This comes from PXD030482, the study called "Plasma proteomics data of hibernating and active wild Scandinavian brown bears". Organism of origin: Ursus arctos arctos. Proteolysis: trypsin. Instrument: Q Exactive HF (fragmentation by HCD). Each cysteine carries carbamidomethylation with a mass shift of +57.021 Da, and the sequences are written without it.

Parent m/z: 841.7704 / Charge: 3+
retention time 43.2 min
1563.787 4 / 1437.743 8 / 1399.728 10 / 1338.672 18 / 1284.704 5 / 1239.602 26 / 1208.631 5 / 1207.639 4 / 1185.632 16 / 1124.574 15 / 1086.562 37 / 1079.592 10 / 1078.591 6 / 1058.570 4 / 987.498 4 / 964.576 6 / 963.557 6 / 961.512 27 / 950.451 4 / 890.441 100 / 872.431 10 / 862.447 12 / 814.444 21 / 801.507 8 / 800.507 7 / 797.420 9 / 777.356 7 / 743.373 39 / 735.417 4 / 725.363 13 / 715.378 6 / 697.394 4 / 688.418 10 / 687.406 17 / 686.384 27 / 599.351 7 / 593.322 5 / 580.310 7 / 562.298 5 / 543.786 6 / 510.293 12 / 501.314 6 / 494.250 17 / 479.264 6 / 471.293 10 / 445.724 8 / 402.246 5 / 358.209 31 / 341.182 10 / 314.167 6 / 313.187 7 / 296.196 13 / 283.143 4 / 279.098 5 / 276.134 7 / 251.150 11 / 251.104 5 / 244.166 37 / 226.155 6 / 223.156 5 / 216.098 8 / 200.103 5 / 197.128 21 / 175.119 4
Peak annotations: internal PV 197.128 | internal QS 216.098 | a2 223.156 | y2-18 226.155 | y2 244.166 | internal DY-28 251.104 | b2 251.150 | internal FQ 276.134 | internal DY 279.098 | internal PVV 296.196 | y3-17 341.182 | y3 358.209 | b7^2 445.724 | y4 471.293 | b4 479.264 | b8^2 494.250 | internal PVVVD 510.293 | b9^2 543.786 | b5-18 562.298 | b5 580.310 | b10^2 593.322 | y5 599.351 | y6 686.384 | a6 715.378 | b6-18 725.363 | b6 743.373 | y7-17 797.420 | y7 814.444 | a7 862.447 | b7-18 872.431 | b7 890.441 | y8 961.512 | b8 987.498 | a9 1058.570 | b9 1086.562 | y9 1124.574 | b10 1185.632 | y10 1239.602 | b11 1284.704 | y11 1338.672 | b12 1399.728 | y12 1437.743
Proposed peptide: HLLDTYFPVVVDYFQSQINPK 99%
Modifications: none | Molecular formula: C120H175N27O33 | Monoisotopic mass: 2522.2846 Da | Intensity explained: 83% | Backbone bonds with an ion: 17 of 20 | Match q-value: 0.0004 | Observed mass: 2522.289 Da | Order not shown by the fragments: H1-L2, L3-D4, P20-K21